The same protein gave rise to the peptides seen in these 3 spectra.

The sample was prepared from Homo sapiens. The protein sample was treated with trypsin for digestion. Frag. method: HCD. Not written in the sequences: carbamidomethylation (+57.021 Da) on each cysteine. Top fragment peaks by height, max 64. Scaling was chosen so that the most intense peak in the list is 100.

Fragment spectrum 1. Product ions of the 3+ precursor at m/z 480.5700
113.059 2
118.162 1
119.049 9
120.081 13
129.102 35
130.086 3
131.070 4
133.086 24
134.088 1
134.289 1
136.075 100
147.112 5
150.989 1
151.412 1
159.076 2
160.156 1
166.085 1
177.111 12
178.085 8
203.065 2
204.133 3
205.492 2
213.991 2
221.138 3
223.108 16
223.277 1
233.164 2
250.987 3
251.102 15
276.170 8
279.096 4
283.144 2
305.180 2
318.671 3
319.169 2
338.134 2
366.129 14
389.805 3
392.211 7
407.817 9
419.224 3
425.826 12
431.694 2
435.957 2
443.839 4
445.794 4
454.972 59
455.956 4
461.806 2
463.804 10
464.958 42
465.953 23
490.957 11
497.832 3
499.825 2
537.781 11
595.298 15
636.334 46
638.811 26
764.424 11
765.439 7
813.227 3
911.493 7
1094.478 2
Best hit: YSDYFKPFSTGK, probability 90%
Interpreted peaks: 147.112 [y1], 204.133 [y2], 305.180 [y3], 392.211 [y4], 636.334 [y6], 318.671 [y6 2+], 764.424 [y7], 911.493 [y8], 537.781 [y9 2+], 595.298 [y10 2+], 638.811 [y11 2+], 251.102 [b2], 366.129 [b3], 129.102 [y1-H2O], 130.086 [y1-NH3], 223.108 [a2], 338.134 [a3], 159.076 [int(TG)], 203.065 [int(SD)], 276.170 [int(FK)], 279.096 [int(DY)], 120.081 [imm. F], 136.075 [imm. Y]

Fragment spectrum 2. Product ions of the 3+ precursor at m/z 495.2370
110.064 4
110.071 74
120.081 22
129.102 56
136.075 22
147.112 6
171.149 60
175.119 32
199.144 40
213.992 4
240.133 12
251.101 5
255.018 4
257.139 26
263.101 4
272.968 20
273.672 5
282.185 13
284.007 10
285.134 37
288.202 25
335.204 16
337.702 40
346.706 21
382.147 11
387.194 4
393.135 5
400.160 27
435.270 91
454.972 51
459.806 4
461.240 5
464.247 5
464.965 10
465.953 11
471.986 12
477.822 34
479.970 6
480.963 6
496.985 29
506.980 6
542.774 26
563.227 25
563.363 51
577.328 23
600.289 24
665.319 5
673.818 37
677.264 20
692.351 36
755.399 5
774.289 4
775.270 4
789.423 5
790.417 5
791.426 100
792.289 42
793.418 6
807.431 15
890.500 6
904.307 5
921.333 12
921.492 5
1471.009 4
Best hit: HFDYNDEKFLR, probability 99%
Interpreted peaks: 175.119 [y1], 288.202 [y2], 435.270 [y3], 563.363 [y4], 282.185 [y4 2+], 346.706 [y5 2+], 807.431 [y6], 461.240 [y7 2+], 542.774 [y8 2+], 600.289 [y9 2+], 673.818 [y10 2+], 285.134 [b2], 400.160 [b3], 563.227 [b4], 677.264 [b5], 792.289 [b6], 921.333 [b7], 273.672 [y4-NH3 2+], 337.702 [y5-H2O 2+], 789.423 [y6-H2O], 382.147 [b3-H2O], 774.289 [b6-H2O], 775.270 [b6-NH3], 904.307 [b7-NH3], 257.139 [a2], 263.101 [int(FD)], 393.135 [int(DYN)], 110.071 [imm. H], 120.081 [imm. F], 136.075 [imm. Y]

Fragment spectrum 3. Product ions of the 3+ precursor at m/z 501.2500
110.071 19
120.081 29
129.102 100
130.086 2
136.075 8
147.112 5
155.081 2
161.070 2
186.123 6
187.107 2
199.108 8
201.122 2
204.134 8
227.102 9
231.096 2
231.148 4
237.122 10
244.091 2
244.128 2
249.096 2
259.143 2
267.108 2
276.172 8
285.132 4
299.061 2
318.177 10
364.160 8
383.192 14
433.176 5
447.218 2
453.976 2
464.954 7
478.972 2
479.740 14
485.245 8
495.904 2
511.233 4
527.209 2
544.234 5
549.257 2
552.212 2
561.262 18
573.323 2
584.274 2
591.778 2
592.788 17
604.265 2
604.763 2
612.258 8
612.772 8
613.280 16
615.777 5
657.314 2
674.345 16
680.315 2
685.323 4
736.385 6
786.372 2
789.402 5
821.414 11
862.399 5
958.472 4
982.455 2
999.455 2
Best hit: [Acetyl]-FKPEHFLNENGK, probability 98%
Interpreted peaks: 147.112 [y1], 204.134 [y2], 447.218 [y4], 561.262 [y5], 674.345 [y6], 821.414 [y7], 958.472 [y8], 479.740 [y8 2+], 318.177 [b2], 592.788 [b9 2+], 129.102 [y1-H2O], 130.086 [y1-NH3], 186.123 [y2-H2O], 187.107 [y2-NH3], 544.234 [y5-NH3], 657.314 [y6-NH3], 584.274 [b9-NH3 2+], 364.160 [int(PEH)], 511.233 [int(PEHF)], 110.071 [imm. H], 120.081 [imm. F]

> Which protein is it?
Cytochrome P450 2E1 (CYP2E1, P05181).

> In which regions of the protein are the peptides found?
HFDYNDEKFLR (188-198), FKPEHFLNENGK (409-420), YSDYFKPFSTGK (423-434).

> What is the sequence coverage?
Coverage 7% (35/493 residues).